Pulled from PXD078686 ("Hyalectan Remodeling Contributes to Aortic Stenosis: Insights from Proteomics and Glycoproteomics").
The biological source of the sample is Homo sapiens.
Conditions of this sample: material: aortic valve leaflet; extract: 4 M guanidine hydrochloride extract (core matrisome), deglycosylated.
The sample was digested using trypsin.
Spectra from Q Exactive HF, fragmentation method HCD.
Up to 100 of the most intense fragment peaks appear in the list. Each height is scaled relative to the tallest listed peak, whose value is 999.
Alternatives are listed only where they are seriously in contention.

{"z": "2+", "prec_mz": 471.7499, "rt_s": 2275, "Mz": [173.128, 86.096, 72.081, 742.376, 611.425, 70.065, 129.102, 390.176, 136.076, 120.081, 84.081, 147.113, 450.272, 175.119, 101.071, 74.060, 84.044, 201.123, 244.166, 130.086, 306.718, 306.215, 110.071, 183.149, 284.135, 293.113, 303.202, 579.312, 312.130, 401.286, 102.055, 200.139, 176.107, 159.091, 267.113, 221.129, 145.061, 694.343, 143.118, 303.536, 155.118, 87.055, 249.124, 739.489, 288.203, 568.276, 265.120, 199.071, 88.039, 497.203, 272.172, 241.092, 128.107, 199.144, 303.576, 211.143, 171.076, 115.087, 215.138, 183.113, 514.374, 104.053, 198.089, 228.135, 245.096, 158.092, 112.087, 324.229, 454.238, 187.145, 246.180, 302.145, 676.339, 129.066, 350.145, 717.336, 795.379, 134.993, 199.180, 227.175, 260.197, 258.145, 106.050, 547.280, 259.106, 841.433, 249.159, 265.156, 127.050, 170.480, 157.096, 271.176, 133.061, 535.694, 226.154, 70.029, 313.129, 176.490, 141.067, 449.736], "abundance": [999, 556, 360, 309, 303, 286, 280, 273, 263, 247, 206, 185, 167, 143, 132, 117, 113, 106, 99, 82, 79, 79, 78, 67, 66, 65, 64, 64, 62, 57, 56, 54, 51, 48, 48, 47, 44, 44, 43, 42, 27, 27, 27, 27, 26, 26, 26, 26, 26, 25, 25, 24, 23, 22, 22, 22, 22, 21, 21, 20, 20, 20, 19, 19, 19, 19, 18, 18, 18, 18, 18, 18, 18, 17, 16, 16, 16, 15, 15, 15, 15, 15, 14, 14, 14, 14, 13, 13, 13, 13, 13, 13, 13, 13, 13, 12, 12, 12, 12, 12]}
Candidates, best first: {"TVYEFGVK": "99%"}
Modified residues: none; Formula: C45H67N9O13; Calculated mass: 941.4858 Da; Mass error: -0.6 ppm; Explained intensity: 51%; Cleavages seen: 6 of 7; Source protein: Target of Nesh-SH3 (ABI3BP, Q7Z7G0); Residues: 188-195; Taxon: Homo sapiens; Measured neutral mass: 941.485 Da; Termini: one end was not made by the enzyme
Interpreted peaks:
72.081,imm. V
74.060,a1
84.044,imm. E-H2O
84.081,imm. K-NH3
102.055,imm. E
120.081,imm. F
129.102,y1-H2O
130.086,y1-NH3
136.076,imm. Y
147.113,y1
157.096,internal GV
173.128,a2
183.113,b2-H2O
201.123,b2
246.180,y2
265.120,internal YE-CO
293.113,internal YE
303.202,y3
450.272,y4
497.203,internal YEFG
579.312,y5
742.376,y6